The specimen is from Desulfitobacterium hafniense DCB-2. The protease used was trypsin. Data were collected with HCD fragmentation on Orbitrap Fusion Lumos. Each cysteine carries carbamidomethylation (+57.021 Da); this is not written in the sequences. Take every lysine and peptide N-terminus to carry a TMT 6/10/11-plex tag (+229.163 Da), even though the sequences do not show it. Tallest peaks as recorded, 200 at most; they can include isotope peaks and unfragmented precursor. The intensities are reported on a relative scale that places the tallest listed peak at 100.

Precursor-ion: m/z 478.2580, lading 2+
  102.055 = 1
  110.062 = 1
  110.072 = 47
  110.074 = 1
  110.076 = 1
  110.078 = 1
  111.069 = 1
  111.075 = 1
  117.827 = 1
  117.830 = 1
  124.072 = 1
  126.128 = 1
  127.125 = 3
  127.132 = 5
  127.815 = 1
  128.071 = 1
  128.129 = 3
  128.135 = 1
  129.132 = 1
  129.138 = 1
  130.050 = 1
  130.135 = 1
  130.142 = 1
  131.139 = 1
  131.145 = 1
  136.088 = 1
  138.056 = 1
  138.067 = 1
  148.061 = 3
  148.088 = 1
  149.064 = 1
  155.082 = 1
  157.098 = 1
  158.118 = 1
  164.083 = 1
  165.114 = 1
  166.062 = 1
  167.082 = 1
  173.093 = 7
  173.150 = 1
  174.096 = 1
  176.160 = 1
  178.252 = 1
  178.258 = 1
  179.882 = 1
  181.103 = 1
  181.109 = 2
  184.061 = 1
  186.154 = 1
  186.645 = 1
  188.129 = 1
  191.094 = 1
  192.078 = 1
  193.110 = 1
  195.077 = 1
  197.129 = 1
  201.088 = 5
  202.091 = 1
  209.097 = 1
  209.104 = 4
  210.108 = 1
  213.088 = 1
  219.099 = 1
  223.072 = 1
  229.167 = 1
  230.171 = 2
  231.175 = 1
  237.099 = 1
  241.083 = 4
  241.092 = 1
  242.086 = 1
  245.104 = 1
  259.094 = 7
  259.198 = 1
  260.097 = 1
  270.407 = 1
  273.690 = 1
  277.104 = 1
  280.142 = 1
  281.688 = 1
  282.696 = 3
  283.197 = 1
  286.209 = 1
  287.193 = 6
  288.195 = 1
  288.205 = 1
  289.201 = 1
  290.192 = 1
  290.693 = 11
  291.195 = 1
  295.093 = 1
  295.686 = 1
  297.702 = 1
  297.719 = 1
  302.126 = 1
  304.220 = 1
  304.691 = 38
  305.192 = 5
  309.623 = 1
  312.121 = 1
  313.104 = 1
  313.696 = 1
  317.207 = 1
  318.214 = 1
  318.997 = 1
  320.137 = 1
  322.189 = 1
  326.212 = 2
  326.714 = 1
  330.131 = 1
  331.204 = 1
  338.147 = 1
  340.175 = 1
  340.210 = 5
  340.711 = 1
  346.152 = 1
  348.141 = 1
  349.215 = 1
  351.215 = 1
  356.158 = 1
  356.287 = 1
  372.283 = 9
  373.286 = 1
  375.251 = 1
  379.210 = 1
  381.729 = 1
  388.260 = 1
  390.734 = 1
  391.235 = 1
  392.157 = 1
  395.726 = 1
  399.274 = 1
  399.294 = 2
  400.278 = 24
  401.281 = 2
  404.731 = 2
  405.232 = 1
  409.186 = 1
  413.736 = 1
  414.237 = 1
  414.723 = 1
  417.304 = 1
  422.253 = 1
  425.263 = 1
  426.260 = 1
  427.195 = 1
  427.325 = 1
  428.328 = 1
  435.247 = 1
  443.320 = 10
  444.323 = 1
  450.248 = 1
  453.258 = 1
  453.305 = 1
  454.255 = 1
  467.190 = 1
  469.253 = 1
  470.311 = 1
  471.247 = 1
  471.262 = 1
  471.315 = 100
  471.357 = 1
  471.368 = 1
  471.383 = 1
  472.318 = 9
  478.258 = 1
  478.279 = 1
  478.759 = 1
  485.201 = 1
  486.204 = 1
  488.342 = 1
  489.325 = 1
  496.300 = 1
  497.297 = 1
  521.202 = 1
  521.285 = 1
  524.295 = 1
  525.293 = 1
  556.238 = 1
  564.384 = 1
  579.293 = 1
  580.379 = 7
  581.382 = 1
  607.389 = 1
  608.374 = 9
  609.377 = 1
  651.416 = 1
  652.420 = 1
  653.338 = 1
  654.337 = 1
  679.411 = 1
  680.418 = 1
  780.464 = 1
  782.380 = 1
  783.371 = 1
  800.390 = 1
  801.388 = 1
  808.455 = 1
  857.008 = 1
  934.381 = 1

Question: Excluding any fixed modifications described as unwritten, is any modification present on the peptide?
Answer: No.

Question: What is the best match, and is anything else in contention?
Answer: GIAHAEE - high

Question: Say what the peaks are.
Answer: imm. E at 102.055, imm. H at 110.072, tag reporter at 126.128, tag reporter at 127.125, tag reporter at 127.132, tag reporter at 128.129, tag reporter at 128.135, tag reporter at 129.132, tag reporter at 129.138, y1-H2O at 130.050, tag reporter at 130.135, tag reporter at 130.142, tag reporter at 131.139, tag reporter at 131.145, y1 at 148.061, y1 isotope at 149.064, internal AE-CO at 173.093, internal AE-CO isotope at 174.096, internal AH-CO at 181.109, internal AE at 201.088, internal AE isotope at 202.091, internal AH at 209.104, internal AH isotope at 210.108, whole tag at 230.171, whole tag isotope at 231.175, y2-H2O at 259.094, a1 at 259.198, y2-H2O isotope at 260.097, y2 at 277.104, internal AHA at 280.142, b1 at 287.193, b1 isotope at 288.195, b4-H2O++ at 295.686, b4++ at 304.691, b4++ isotope at 305.192, internal HAE-H2O at 320.137, internal IAH at 322.189, y3-H2O at 330.131, b5-H2O++ at 331.204, internal HAE at 338.147, b5++ at 340.210, b5++ isotope at 340.711, y3 at 348.141, a2 at 372.283, a2 isotope at 373.286, b6-H2O++ at 395.726, b2 at 400.278, b2 isotope at 401.281, b6++ at 404.731, b6++ isotope at 405.232, internal AHAE at 409.186, a3 at 443.320, a3 isotope at 444.323, b3-H2O at 453.305, y4-H2O at 467.190, parent-H2O++ at 469.253, b3 at 471.315, parent++ at 478.258, parent++ isotope at 478.759, y4 at 485.201, y4 isotope at 486.204, y5 at 556.238, a4 at 580.379, a4 isotope at 581.382, b4 at 608.374, b4 isotope at 609.377, a5 at 651.416, a5 isotope at 652.420, b5 at 679.411, b5 isotope at 680.418, a6 at 780.464, b6 at 808.455

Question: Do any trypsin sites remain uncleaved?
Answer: Zero missed sites.

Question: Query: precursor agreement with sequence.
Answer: The mass error is +4.3 ppm, as the calculated m/z is 478.2560.